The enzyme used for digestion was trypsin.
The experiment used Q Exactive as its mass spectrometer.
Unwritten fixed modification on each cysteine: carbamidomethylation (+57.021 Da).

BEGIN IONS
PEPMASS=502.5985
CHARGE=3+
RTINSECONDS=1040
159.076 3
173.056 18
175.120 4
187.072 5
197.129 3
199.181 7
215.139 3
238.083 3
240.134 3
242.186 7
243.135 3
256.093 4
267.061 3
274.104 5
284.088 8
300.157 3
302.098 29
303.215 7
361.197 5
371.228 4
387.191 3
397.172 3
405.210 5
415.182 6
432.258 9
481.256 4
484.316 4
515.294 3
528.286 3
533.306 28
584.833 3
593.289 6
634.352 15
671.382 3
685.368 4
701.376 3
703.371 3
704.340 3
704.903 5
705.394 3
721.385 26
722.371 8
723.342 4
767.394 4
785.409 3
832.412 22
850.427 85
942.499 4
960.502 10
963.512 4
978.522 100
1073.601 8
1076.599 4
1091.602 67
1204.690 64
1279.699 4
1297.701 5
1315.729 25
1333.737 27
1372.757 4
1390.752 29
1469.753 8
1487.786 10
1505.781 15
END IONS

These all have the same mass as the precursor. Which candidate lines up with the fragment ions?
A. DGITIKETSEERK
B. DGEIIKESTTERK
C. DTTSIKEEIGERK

Candidate B.

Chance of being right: 0.99
Matched peaks: 159.08 [int GE-CO], 173.06 [b2], 187.07 [int GE], 215.14 [int EI-CO], 242.19 [int IK], 243.14 [int EI], 274.10 [a3], 284.09 [b3-H2O], 300.16 [int GEI], 302.10 [b3], 303.22 [y2], 361.20 [y6++], 371.23 [int IKE], 397.17 [b4-H2O], 415.18 [b4], 432.26 [y3], 481.26 [y8-NH3++], 484.32 [int EIIK], 515.29 [y4-H2O], 533.31 [y4], 593.29 [b11-H2O++], 634.35 [y5], 703.37 [y6-H2O], 721.39 [y6], 767.39 [b7-H2O], 785.41 [b7], 832.41 [y7-H2O], 850.43 [y7], 978.52 [y8], 1073.60 [y9-H2O], 1091.60 [y9], 1204.69 [y10], 1315.73 [y11-H2O], 1333.74 [y11], 1390.75 [y12], 1505.78 [parent]